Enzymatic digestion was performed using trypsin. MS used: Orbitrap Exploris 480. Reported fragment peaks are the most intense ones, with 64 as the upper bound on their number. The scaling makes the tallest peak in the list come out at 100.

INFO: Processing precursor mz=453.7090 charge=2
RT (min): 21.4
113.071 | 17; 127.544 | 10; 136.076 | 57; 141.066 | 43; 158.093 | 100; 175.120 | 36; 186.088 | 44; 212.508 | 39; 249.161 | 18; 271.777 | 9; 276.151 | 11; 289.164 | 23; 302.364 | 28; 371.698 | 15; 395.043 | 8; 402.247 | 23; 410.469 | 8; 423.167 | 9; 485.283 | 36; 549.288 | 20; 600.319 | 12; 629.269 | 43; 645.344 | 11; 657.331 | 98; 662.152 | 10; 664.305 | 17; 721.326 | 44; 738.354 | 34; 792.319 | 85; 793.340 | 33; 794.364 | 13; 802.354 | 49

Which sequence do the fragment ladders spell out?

The neutral mass calculated from the precursor m/z 453.7090 and charge 2+ is 905.403 Da.

y series read C-terminus first; origin at water plus a proton (19.018):
y1 175.120: +156.102 = R
y2 289.164: +114.044 = N
y3 402.247: +113.083 = L/I
y4 549.288: +147.041 = M(+15.99)
y5 664.305: +115.017 = D
y6 721.326: +57.021 = G
From the last y ion up to MH+: 185.08 = a mass that would fit A + N, or G + Q

From these steps alone: [185.08]GDM(ox)LNR. I and L are not distinguished.

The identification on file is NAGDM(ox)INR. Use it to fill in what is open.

- NA: calculated 185.080, observed 185.08
Its calculated mass is 905.403 Da, and the precursor gives 905.403.

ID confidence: almost certain
Fragment matches:
| m/z | ion |
|---|---|
| 158.093 | a2 |
| 175.120 | y1 |
| 186.088 | b2 |
| 289.164 | y2 |
| 402.247 | y3 |
| 485.283 | y4-CH4SO |
| 549.288 | y4 |
| 657.331 | y6-CH4SO |
| 664.305 | y5 |
| 721.326 | y6 |